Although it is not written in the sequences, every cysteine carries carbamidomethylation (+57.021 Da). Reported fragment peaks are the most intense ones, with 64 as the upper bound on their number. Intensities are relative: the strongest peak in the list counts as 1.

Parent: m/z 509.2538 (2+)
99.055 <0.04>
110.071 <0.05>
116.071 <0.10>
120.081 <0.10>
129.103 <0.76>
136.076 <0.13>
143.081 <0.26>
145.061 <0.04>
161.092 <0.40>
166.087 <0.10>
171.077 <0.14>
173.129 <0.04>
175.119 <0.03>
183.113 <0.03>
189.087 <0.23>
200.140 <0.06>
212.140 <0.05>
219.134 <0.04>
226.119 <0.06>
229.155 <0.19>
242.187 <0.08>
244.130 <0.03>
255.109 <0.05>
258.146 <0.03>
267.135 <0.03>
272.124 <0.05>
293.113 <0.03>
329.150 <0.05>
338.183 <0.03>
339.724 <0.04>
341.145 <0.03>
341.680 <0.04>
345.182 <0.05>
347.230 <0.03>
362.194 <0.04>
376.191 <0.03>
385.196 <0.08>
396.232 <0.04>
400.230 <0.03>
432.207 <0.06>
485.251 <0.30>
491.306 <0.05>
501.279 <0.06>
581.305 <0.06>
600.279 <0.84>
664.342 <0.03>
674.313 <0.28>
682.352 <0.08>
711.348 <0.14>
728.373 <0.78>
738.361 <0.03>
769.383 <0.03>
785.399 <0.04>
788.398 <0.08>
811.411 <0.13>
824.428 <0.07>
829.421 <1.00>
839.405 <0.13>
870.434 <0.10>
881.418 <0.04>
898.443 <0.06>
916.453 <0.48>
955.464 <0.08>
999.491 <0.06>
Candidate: TSTKDRYF 99%
Chemical formula: C45H68N12O15 | Precursor error: +0.3 ppm | Matched intensity: 60%
Peak labels:
99.055 <0.04> unknown
110.071 <0.05> unknown
116.071 <0.10> unknown
120.081 <0.10> immonium F
129.103 <0.76> unknown
136.076 <0.13> immonium Y
143.081 <0.26> unknown
145.061 <0.04> unknown
161.092 <0.40> a2
166.087 <0.10> y1
171.077 <0.14> b2-H2O
173.129 <0.04> unknown
175.119 <0.03> unknown
183.113 <0.03> unknown
189.087 <0.23> b2
200.140 <0.06> unknown
212.140 <0.05> unknown
219.134 <0.04> unknown
226.119 <0.06> unknown
229.155 <0.19> unknown
242.187 <0.08> unknown
244.130 <0.03> int KD
255.109 <0.05> unknown
258.146 <0.03> unknown
267.135 <0.03> b5++
272.124 <0.05> b3-H2O
293.113 <0.03> unknown
329.150 <0.05> y2
338.183 <0.03> unknown
339.724 <0.04> unknown
341.145 <0.03> unknown
341.680 <0.04> unknown
345.182 <0.05> b6++
347.230 <0.03> unknown
362.194 <0.04> unknown
376.191 <0.03> unknown
385.196 <0.08> unknown
396.232 <0.04> unknown
400.230 <0.03> int KDR
432.207 <0.06> int STKD
485.251 <0.30> y3
491.306 <0.05> unknown
501.279 <0.06> int TKDR
581.305 <0.06> unknown
600.279 <0.84> y4
664.342 <0.03> unknown
674.313 <0.28> unknown
682.352 <0.08> unknown
711.348 <0.14> y5-NH3
728.373 <0.78> y5
738.361 <0.03> unknown
769.383 <0.03> unknown
785.399 <0.04> unknown
788.398 <0.08> unknown
811.411 <0.13> y6-H2O
824.428 <0.07> unknown
829.421 <1.00> y6
839.405 <0.13> unknown
870.434 <0.10> unknown
881.418 <0.04> unknown
898.443 <0.06> y7-H2O
916.453 <0.48> y7
955.464 <0.08> unknown
999.491 <0.06> unknown

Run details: The sample derives from Caenorhabditis elegans. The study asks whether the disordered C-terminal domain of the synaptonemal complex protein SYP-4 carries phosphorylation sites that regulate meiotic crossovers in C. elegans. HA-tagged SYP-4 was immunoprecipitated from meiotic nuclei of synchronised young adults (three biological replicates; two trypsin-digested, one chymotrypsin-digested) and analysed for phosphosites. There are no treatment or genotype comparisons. Conditions of this sample: strain: syp-4::ha(ie29); gfp::cosa-1(meIs8); genotype: HA-tagged SYP-4, GFP-tagged COSA-1; material: meiotic nuclei from germline; time: young adult (48 hours after L1); medium: peptone-enriched nematode growth medium with E. coli OP50; treatment: bait: anti-HA antibody (SYP-4::HA); extract: anti-HA immunoprecipitation, in-gel digestion. Proteins were cut into peptides with chymotrypsin.